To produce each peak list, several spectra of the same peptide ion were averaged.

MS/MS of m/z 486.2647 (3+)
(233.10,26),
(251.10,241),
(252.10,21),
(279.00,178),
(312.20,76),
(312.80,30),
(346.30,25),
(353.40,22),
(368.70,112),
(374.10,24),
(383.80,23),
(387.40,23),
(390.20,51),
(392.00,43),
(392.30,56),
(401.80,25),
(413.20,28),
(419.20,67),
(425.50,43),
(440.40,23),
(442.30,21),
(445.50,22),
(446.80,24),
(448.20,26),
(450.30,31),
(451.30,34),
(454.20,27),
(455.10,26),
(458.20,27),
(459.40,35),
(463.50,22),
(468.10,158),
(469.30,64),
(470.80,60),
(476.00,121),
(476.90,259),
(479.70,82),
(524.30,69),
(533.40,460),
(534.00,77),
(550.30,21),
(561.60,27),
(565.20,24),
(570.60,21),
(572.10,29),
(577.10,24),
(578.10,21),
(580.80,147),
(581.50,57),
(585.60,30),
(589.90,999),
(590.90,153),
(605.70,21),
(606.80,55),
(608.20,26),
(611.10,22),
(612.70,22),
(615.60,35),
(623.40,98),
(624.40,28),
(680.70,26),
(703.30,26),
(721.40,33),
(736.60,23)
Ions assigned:
a2 251.10
b2 279.00
y6^2+ 368.70
b3 392.30
y3 413.20
y8^2+ 476.00
y9^2+ 533.40
y10-H2O^2+ 580.80
y10^2+ 589.90
b5 608.20
y5 623.40
y5 13C 624.40
b6 721.40
Interpretation: DYIDTIIPLHTR
How sure: high, 99%
Also possible: none
Modified residues: none
Formula: C66H105N17O20
Calculated mass: 1455.7722 Da
Intensity explained: 53%
Bond coverage: 7 of 11
Protein match: Protein pbn1 (pbn1, O94472)
Organism: Schizosaccharomyces pombe
Stretches of unproven order: D1-Y2, P8-L9, H10-R12

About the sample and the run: The material is from Schizosaccharomyces pombe. Fragmentation type: CID. The fragment scans are low resolution (about ±0.5 m/z).